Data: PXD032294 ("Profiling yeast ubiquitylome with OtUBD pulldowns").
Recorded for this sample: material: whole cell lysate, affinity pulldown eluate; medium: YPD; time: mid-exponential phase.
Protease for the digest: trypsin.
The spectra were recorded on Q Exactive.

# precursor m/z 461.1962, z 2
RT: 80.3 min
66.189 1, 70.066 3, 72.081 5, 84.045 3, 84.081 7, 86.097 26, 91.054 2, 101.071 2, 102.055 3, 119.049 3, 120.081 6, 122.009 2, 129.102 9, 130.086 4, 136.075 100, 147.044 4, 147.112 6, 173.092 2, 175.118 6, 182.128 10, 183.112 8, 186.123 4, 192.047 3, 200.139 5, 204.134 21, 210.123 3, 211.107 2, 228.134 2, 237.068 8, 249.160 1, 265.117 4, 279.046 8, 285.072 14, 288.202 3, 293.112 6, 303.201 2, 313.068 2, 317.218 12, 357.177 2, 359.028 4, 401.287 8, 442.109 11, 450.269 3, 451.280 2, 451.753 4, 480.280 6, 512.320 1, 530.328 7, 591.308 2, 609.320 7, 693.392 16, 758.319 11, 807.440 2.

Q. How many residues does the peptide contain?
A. 7 residues long.

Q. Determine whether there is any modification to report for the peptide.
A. Yes. Modification(s): methylthio (MMTS) blocking on C2.

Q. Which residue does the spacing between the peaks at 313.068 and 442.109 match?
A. A difference of 129.041 is observed; it matches glutamate (E), residue mass 129.043.

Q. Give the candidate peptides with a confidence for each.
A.
1. YC[Methylthio]EYLGK 0.99

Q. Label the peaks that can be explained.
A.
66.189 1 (?), 70.066 3 (?), 72.081 5 (?), 84.045 3 (imm E-H2O), 84.081 7 (imm K-NH3), 86.097 26 (imm L/I), 91.054 2 (?), 101.071 2 (?), 102.055 3 (imm E), 119.049 3 (?), 120.081 6 (?), 122.009 2 (?), 129.102 9 (y1-H2O), 130.086 4 (y1-NH3), 136.075 100 (imm Y), 147.044 4 (?), 147.112 6 (y1), 173.092 2 (?), 175.118 6 (?), 182.128 10 (?), 183.112 8 (?), 186.123 4 (y2-H2O), 192.047 3 (?), 200.139 5 (?), 204.134 21 (y2), 210.123 3 (?), 211.107 2 (?), 228.134 2 (?), 237.068 8 (?), 249.160 1 (?), 265.117 4 (int. EY-CO), 279.046 8 (int. C[Methylthio]E), 285.072 14 (a2), 288.202 3 (?), 293.112 6 (int. EY), 303.201 2 (?), 313.068 2 (b2), 317.218 12 (y3), 357.177 2 (?), 359.028 4 (?), 401.287 8 (?), 442.109 11 (b3), 450.269 3 (?), 451.280 2 (?), 451.753 4 (?), 480.280 6 (y4), 512.320 1 (?), 530.328 7 (?), 591.308 2 (y5-H2O), 609.320 7 (y5), 693.392 16 (?), 758.319 11 (y6), 807.440 2 (?).

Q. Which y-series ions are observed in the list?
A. y1, y2, y3, y4, y5 and y6.

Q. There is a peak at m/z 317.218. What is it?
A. The peak at m/z 317.218 is assigned to y3, which represents the last 3 residues (LGK), charge 1+.

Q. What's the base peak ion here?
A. m/z 136.075 = imm Y; the immonium ion of tyrosine.